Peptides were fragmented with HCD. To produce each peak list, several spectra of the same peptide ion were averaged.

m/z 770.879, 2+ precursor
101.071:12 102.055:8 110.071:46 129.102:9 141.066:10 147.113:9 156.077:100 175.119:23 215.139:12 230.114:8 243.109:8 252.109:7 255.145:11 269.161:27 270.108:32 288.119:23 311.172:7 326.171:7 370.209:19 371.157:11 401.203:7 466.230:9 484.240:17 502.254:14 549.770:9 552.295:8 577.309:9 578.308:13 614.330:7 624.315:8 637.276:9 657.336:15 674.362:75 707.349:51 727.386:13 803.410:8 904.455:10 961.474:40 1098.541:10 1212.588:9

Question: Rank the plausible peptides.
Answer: VTQNHGTEPPFTGR [0.99]

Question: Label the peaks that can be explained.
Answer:
101.071 → imm. Q
102.055 → imm. E
110.071 → imm. H
175.119 → y1
270.108 → int GTE-18
288.119 → int GTE
311.172 → b3-18
549.770 → y10(2+)
577.309 → y5
657.336 → y6-17
674.362 → y6
803.410 → y7
904.455 → y8
961.474 → y9
1098.541 → y10
1212.588 → y11

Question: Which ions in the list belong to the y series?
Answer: y1, y5, y6, y7, y8, y9, y10 and y11.

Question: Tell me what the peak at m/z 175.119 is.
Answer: Ion y1 is the peak at m/z 175.119: the last residue (R), charge 1+.